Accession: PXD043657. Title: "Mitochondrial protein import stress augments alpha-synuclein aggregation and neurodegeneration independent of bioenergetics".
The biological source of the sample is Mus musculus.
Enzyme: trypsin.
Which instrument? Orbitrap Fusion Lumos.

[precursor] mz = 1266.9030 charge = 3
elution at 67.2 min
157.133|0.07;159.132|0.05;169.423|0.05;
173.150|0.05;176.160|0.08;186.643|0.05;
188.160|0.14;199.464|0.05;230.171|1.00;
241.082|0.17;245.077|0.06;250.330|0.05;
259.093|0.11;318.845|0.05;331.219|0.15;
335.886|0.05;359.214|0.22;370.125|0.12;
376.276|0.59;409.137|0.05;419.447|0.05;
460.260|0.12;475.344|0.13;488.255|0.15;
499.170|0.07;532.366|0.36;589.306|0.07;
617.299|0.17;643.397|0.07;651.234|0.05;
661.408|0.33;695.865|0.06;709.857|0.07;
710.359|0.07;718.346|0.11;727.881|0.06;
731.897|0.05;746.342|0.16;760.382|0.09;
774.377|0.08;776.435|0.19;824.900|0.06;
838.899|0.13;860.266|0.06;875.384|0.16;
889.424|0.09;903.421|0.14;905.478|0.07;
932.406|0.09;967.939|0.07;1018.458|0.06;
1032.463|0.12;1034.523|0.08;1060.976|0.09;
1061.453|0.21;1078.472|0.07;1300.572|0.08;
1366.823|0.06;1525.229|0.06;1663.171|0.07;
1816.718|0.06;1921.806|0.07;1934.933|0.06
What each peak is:
376.276 y1
475.344 y2
532.366 y3
661.408 y4
776.435 y5
905.478 y6
1034.523 y7
359.214 b1
488.255 b2
617.299 b3
746.342 b4
875.384 b5
932.406 b6
1061.453 b7
709.857 b8^2
774.377 b9^2
838.899 b10^2
903.421 b11^2
967.939 b12^2
1032.463 b13^2
1060.976 b14^2
643.397 y4-18
331.219 a1
460.260 a2
589.306 a3
718.346 a4
241.082 int. EE-18
245.077 int. ED
259.093 int. EE
230.171 tag ion
710.359 b8^2 isotope
Rank 1: (tmt)-EEEEEGEK(tmt)EEEEEGQEEEEEEDEGVK(tmt) (prob. 0.99)
Mods: a TMT 6/10/11-plex tag on the N-terminus, a TMT 6/10/11-plex tag on K8 and a TMT 6/10/11-plex tag on K26
Formula: C146[13C]12H243N32[15N]3O72
Monoisotopic mass: 3797.6743 Da
Backbone bonds with an ion: 21 of 25
Protein: Neurofilament medium polypeptide (Nefm, P08553)
Residues: 511-536
Organism: Mus musculus